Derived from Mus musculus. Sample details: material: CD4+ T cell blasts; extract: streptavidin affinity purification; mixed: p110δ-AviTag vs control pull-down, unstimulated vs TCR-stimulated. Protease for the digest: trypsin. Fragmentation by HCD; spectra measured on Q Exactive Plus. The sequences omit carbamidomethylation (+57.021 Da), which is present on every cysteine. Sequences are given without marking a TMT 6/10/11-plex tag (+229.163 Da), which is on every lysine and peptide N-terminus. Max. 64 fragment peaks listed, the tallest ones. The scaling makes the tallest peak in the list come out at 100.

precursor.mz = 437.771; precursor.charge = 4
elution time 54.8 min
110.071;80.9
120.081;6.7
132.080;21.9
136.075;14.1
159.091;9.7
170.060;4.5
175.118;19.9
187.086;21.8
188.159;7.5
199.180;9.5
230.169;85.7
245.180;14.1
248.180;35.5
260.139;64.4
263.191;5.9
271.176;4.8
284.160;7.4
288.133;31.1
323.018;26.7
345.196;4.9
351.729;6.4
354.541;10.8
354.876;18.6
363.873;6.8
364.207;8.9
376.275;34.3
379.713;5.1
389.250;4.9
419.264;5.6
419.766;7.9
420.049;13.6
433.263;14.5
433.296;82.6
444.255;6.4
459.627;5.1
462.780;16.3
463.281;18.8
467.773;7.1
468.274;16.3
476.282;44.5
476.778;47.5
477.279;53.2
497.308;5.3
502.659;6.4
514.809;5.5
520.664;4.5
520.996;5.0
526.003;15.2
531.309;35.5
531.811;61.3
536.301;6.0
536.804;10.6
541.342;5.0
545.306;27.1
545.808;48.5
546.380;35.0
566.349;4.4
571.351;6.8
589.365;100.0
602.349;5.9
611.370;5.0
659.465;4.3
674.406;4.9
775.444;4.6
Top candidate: DKYSHLIGK
Probability correct: 99%
Other possibilities: -
Elemental formula: C72[13C]12H137N16[15N]3O20
Calculated mass: 1747.0601 Da
Explained intensity: 40%
Backbone bonds with an ion: 8 of 8
Protein match: Sperm-associated antigen 7 (Spag7, Q7TNE3)
Order not shown by the fragments: none
Annotated peaks: 110.071 immonium H, 136.075 immonium Y, 230.169 cleaved tag, 345.196 b1, 351.729 b2^2, 363.873 b5^3, 364.207 b5^3+i, 376.275 y1, 433.263 b3^2, 433.296 y2, 467.773 b4-H2O^2, 476.778 b4^2, 477.279 b4^2+i, 514.809 y7-H2O^2, 536.301 b5-H2O^2, 545.306 b5^2, 546.380 y3, 659.465 y4